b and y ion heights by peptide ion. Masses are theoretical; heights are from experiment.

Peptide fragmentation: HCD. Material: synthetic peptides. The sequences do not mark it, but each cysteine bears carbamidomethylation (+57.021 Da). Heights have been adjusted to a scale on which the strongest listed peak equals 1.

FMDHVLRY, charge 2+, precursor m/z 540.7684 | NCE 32
182.081 (0.14) (y1)
279.116 (0.09) (b2)
338.182 (0.15) (y2)
344.200 (0.51) (y5^2)
394.143 (0.07) (b3)
401.714 (0.39) (y6^2)
450.231 (0.14) (b7^2)
451.266 (0.44) (y3)
467.234 (0.43) (y7^2)
531.202 (0.13) (b4)
550.335 (0.63) (y4)
630.270 (0.09) (b5)
687.394 (0.69) (y5)
743.354 (0.03) (b6)
802.421 (1.00) (y6)
933.461 (0.22) (y7)

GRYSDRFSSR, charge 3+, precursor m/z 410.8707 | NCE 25
175.119 (0.15) (y1)
214.130 (0.09) (b2)
248.629 (0.08) (y4^2)
262.151 (0.06) (y2)
326.680 (1.00) (y5^2)
349.183 (0.35) (y3)
368.180 (0.46) (b6^2)
427.709 (0.13) (y7^2)
496.251 (0.30) (y4)
509.241 (0.83) (y8^2)
528.747 (0.24) (b9^2)
579.252 (0.58) (b5)

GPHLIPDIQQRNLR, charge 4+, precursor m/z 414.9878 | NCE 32
155.081 (0.02) (b2)
175.119 (0.11) (y1)
203.116 (0.01) (b4^2)
259.658 (0.02) (b5^2)
279.677 (0.01) (y4^2)
288.203 (0.03) (y2)
292.140 (0.19) (b3)
308.184 (0.01) (b6^2)
343.706 (0.08) (y5^2)
348.197 (0.01) (y8^3)
365.698 (0.01) (b7^2)
380.548 (0.39) (y9^3)
402.246 (0.03) (y3)
405.224 (0.34) (b4)
407.736 (0.28) (y6^2)
419.235 (0.01) (b11^3)
464.278 (0.72) (y7^2)
501.623 (0.01) (y12^3)
518.309 (0.19) (b5)
521.791 (0.74) (y8^2)
570.318 (1.00) (y9^2)
626.860 (0.01) (y10^2)
686.406 (0.01) (y5)
730.388 (0.02) (b7)

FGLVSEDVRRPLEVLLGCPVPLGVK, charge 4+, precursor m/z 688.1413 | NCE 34
147.113 (0.17) (y1)
205.097 (0.10) (b2)
246.181 (0.03) (y2)
257.173 (0.04) (y5^2)
303.203 (0.14) (y3)
318.181 (0.08) (b3)
355.234 (0.14) (y7^2)
387.212 (0.02) (b10^3)
416.287 (0.03) (y4)
417.250 (0.02) (b4)
435.249 (0.04) (y8^2)
500.272 (0.02) (b13^3)
513.340 (1.00) (y5)
533.295 (0.03) (b14^3)
580.315 (0.02) (b10^2)
612.408 (0.07) (y6)
668.071 (0.04) (y18^3)
709.461 (0.66) (y7)
746.409 (0.02) (b20^3)
749.904 (0.12) (b13^2)
778.438 (0.08) (y21^3)
778.759 (0.04) (b21^3)
799.438 (0.23) (b14^2)
811.461 (0.08) (y22^3)
849.156 (0.06) (y23^3)
855.981 (0.48) (b15^2)
868.163 (0.06) (y24^3)
868.484 (0.15) (b24^3)
869.491 (0.05) (y8)
912.523 (0.18) (b16^2)
926.513 (0.09) (y9)
941.033 (0.45) (b17^2)
1021.049 (0.19) (b18^2)

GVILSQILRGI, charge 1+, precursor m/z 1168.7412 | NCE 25
345.224 (0.09) (y3)
458.309 (0.07) (y4)
598.356 (0.12) (b6)
711.440 (0.40) (b7)
824.524 (0.15) (b8)
980.625 (1.00) (b9)
1037.647 (0.16) (b10)

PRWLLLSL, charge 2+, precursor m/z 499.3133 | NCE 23
132.102 (0.18) (y1)
219.134 (0.89) (y2)
254.161 (0.04) (b2)
277.166 (0.01) (b4^2)
332.218 (0.11) (y3)
333.708 (0.07) (b5^2)
390.250 (0.16) (b6^2)
433.766 (0.27) (b7^2)
440.240 (0.01) (b3)
445.302 (0.03) (y4)
553.325 (0.13) (b4)
666.409 (0.48) (b5)
744.465 (0.01) (y6)
779.493 (1.00) (b6)
866.525 (0.26) (b7)
900.567 (0.01) (y7)

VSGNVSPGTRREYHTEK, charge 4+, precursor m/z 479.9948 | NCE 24
147.113 (0.01) (y1)
187.108 (0.08) (b2)
276.155 (0.01) (y2)
358.172 (0.01) (b4)
377.203 (0.01) (y3)
457.241 (0.01) (b5)
458.569 (0.01) (y11^3)
487.580 (0.04) (y12^3)
520.602 (0.03) (y13^3)
558.617 (0.04) (y14^3)
577.624 (0.64) (y15^3)
590.955 (0.01) (b16^3)
606.634 (1.00) (y16^3)
687.350 (0.01) (y11^2)
730.866 (0.01) (y12^2)
780.400 (0.01) (y13^2)
837.421 (0.01) (y14^2)

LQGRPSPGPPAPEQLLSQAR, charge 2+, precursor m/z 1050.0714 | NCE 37
175.119 (0.85) (y1)
242.150 (0.38) (b2)
246.156 (0.13) (y2)
455.272 (0.70) (b4)
461.247 (0.15) (y4)
639.357 (0.14) (b6)
653.859 (0.42) (y12^2)
730.896 (0.20) (y14^2)
793.432 (0.21) (b8)
815.473 (0.27) (y7)
822.939 (0.15) (y16^2)
1041.569 (1.00) (y9)
1058.574 (0.46) (b11)
1209.659 (0.19) (y11)
1284.670 (0.23) (b13)
1306.711 (0.29) (y12)
1460.786 (0.38) (y14)
1644.870 (0.60) (y16)

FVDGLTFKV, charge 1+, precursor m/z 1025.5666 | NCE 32
246.181 (1.00) (y2)
247.144 (0.35) (b2)
362.171 (0.36) (b3)
393.250 (0.47) (y3)
419.193 (0.56) (b4)
494.297 (0.87) (y4)
532.277 (0.22) (b5)
607.381 (0.16) (y5)
633.324 (0.53) (b6)
664.403 (0.70) (y6)
779.430 (0.46) (y7)
780.393 (0.21) (b7)
878.498 (0.07) (y8)
908.488 (0.18) (b8)

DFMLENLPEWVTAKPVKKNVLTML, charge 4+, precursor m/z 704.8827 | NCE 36
132.102 (0.25) (y1)
263.103 (1.00) (b2)
263.142 (0.16) (y2)
364.190 (0.04) (y3)
394.143 (0.38) (b3)
477.274 (0.01) (y4)
507.227 (0.08) (b4)
571.852 (0.04) (y10^2)
636.270 (0.04) (b5)
652.045 (0.18) (y17^3)
689.739 (0.05) (y18^3)
721.942 (0.11) (y13^2)
750.313 (0.05) (b6)
771.476 (0.10) (y14^2)
818.480 (0.02) (y7)
863.397 (0.03) (b7)
929.037 (0.07) (y16^2)
977.563 (0.62) (y17^2)
1034.105 (0.05) (y18^2)
1091.127 (0.08) (y19^2)
1142.697 (0.10) (y10)
1155.648 (0.04) (y20^2)
1270.792 (0.02) (y11)

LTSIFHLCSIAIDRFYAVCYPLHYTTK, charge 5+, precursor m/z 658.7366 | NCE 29
147.113 (0.23) (y1)
215.139 (0.70) (b2)
248.160 (0.06) (y2)
302.171 (0.05) (b3)
325.169 (0.07) (y5^2)
349.208 (0.05) (y3)
430.237 (0.58) (y7^2)
511.769 (0.15) (y8^2)
512.271 (0.28) (y4)
591.784 (0.12) (y9^2)
641.318 (0.15) (y10^2)
649.330 (0.34) (y5)
670.349 (0.05) (b17^3)
699.382 (0.07) (b6)
706.687 (0.10) (y17^3)
736.384 (0.14) (b13^2)
744.382 (0.10) (y18^3)
762.414 (0.21) (y6)
773.393 (0.15) (y19^3)
826.736 (0.10) (y20^3)
859.467 (1.00) (y7)
864.431 (0.15) (y21^3)
910.117 (0.17) (y22^3)
1022.531 (0.16) (y8)
1059.527 (0.11) (y17^2)
1059.528 (0.11) (y26^3)
1059.529 (0.11) (b9)
1159.586 (0.10) (y19^2)
1182.561 (0.08) (y9)

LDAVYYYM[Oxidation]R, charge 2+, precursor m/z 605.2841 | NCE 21
175.119 (0.06) (y1)
229.118 (0.19) (b2)
300.155 (0.37) (b3)
322.154 (0.03) (y2)
399.224 (0.21) (b4)
406.176 (0.02) (y5^2)
485.218 (0.11) (y3)
491.229 (0.05) (y7^2)
562.287 (0.08) (b5)
648.281 (0.32) (y4)
725.350 (0.03) (b6)
811.344 (1.00) (y5)
910.413 (0.17) (y6)
981.450 (0.20) (y7)
1096.477 (0.07) (y8)

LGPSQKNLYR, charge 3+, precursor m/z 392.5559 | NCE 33
171.113 (0.25) (b2)
175.119 (1.00) (y1)
268.166 (0.06) (b3)
338.182 (0.28) (y2)
355.198 (0.08) (b4)
451.266 (0.20) (y3)
454.751 (0.37) (y7^2)
503.277 (0.41) (y8^2)
531.788 (0.95) (y9^2)
565.309 (0.49) (y4)
611.351 (0.14) (b6)
693.404 (0.36) (y5)
821.463 (0.18) (y6)
908.495 (0.35) (y7)

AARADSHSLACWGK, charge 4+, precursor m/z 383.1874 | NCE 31
143.081 (0.01) (b2)
147.113 (0.22) (y1)
195.610 (0.01) (y3^2)
204.134 (0.42) (y2)
266.128 (0.03) (b8^3)
275.626 (0.01) (y4^2)
299.183 (0.02) (b3)
349.168 (0.02) (y9^3)
355.172 (0.38) (b7^2)
390.214 (0.20) (y3)
398.688 (1.00) (b8^2)
455.230 (0.27) (b9^2)
485.247 (0.22) (b5)
486.902 (0.05) (y13^3)
490.749 (0.27) (b10^2)
550.244 (0.12) (y4)
572.279 (0.12) (b6)
621.281 (0.09) (y5)
709.338 (0.06) (b7)
734.365 (0.03) (y6)
796.370 (0.05) (b8)
821.397 (0.03) (y7)
980.491 (0.01) (b10)